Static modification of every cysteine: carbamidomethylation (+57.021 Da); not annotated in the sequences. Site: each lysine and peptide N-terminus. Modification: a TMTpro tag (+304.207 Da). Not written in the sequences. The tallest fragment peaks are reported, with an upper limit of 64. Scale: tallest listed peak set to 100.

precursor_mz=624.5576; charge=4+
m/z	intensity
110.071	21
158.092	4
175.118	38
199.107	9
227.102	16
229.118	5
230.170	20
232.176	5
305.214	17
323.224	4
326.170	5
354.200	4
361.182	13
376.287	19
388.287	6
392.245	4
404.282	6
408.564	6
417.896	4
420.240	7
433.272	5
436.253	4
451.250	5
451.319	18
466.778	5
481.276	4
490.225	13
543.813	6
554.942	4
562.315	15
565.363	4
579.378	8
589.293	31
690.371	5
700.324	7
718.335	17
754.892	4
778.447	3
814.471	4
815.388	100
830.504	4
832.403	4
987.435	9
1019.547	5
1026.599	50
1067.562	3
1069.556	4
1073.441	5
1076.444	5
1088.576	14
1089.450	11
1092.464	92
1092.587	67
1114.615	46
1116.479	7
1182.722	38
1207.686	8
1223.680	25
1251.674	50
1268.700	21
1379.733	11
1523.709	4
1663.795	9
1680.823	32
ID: QELREPGHQEGDPEVEADR (confidence 0.99)
Molecular formula: C97[13C]7H164N30[15N]2O39
Theoretical neutral mass: 2494.2009 Da
Intensity explained: 52%
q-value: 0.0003
Protein match: Golgi integral membrane protein 4 (Golim4, Q8BXA1)
Neutral mass: 2494.201 Da
Peak annotations: 110.071 is imm H, 158.092 is y1-NH3, 175.118 is y1, 199.107 is internal EP-CO, 227.102 is internal EP, 229.118 is internal EV, 305.214 is cleaved tag, 326.170 is internal PEV, 361.182 is y3, 417.896 is b8(3+), 433.272 is b1, 490.225 is y4, 562.315 is b2, 589.293 is y5, 690.371 is b9(2+), 700.324 is y6-H2O, 718.335 is y6, 754.892 is b10(2+), 814.471 is b4-NH3, 815.388 is y7, 832.403 is b12-NH3(2+), 987.435 is y9, 1114.615 is b7, 1116.479 is y10, 1223.680 is a8, 1251.674 is b8, 1379.733 is b9, 1663.795 is b12-NH3, 1680.823 is b12

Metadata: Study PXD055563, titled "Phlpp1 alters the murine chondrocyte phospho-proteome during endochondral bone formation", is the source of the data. Biological source: Mus musculus. Sample conditions: material: chondrocytes; extract: total protein (unenriched); fraction: 03. Cleaved with trypsin. Instrument = Orbitrap Fusion Lumos.